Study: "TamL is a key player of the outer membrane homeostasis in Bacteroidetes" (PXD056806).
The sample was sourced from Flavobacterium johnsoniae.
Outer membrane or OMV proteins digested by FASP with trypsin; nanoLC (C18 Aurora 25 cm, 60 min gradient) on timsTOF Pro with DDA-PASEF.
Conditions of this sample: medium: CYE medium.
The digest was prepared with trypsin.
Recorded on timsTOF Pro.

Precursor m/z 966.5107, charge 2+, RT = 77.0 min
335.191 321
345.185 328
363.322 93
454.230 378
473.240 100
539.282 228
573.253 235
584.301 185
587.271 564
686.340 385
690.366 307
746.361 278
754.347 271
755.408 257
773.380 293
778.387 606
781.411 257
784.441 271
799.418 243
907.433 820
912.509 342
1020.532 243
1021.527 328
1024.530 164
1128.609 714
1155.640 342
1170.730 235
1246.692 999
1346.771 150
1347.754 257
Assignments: 335.191 -> y3, 778.387 -> y7, 907.433 -> y8, 1020.532 -> y9, 1246.692 -> y11, 587.271 -> b6, 686.340 -> b7, 799.418 -> b8, 912.509 -> b9, 454.230 -> b5-18, 781.411 -> b8-18
First choice: GATEIDVIILETEVNTSK 90%
Chemical formula: C83H142N20O32 | Calculated monoisotopic mass: 1931.0099 Da | Matched intensity: 51% | Backbone bonds with an ion: 7 of 17 | Observed mass: 1931.007 Da